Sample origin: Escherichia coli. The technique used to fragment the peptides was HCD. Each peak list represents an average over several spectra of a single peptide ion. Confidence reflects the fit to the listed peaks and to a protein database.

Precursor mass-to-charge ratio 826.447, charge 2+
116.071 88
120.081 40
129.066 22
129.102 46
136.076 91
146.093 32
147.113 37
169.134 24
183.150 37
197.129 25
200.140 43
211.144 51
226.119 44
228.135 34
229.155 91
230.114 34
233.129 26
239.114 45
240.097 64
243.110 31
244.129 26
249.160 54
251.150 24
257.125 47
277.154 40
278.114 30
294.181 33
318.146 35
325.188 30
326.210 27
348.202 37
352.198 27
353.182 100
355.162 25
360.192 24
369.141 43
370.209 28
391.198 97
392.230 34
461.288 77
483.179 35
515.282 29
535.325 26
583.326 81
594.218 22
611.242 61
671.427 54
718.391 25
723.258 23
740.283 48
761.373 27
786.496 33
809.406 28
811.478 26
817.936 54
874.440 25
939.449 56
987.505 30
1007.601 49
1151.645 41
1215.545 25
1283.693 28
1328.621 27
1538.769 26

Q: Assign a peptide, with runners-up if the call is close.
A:
  QQLMGSPVYIQIFK, 99%

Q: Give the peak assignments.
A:
ion	m/z
imm. F	120.08
y1-18	129.10
imm. Y	136.08
y1	147.11
b2-18	239.11
b2-17	240.10
b2	257.13
y2-17	277.15
y2	294.18
b3-18	352.20
b3-17	353.18
int(PVY)	360.19
b3	370.21
y4	535.33
y6	811.48
prec-17^2	817.94
y8	1007.60
y10	1151.65

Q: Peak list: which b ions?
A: b2 and b3.

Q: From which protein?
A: Putative L,D-transpeptidase YafK (yafK, P0AA99), residues 37 to 50.

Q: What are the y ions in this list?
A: y1, y2, y4, y6, y8 and y10.